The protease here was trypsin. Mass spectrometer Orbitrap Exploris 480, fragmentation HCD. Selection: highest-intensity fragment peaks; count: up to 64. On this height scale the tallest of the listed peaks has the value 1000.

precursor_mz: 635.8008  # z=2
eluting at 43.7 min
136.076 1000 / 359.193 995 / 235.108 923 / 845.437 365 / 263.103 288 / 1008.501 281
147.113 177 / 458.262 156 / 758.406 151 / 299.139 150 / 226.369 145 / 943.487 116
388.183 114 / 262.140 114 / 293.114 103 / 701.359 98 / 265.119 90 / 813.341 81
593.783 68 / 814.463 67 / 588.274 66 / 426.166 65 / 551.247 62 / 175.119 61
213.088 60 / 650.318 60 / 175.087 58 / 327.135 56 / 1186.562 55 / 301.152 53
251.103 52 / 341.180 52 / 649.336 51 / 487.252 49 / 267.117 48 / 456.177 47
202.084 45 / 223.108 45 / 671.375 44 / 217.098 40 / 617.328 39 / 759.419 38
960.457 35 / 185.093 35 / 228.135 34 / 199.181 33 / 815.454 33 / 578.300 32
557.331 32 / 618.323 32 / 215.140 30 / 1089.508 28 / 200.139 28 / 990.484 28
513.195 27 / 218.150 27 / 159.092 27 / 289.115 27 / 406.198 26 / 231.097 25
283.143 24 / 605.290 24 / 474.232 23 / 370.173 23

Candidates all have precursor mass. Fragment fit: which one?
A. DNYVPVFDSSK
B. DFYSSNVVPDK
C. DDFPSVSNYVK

Answer: B

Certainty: 0.99
Annotated peaks: 136.08 [Y immonium], 147.11 [y1], 185.09 [internal PD-CO], 202.08 [internal SN], 213.09 [internal PD], 223.11 [internal YS-CO], 235.11 [a2], 251.10 [internal YS], 262.14 [y2], 263.10 [b2], 289.12 [internal SSN], 301.15 [internal SNV], 341.18 [y3-H2O], 359.19 [y3], 388.18 [internal SSNV], 426.17 [b3], 458.26 [y4], 513.20 [b4], 557.33 [y5], 671.38 [y6], 758.41 [y7], 813.34 [b7], 845.44 [y8], 990.48 [y9-H2O], 1008.50 [y9]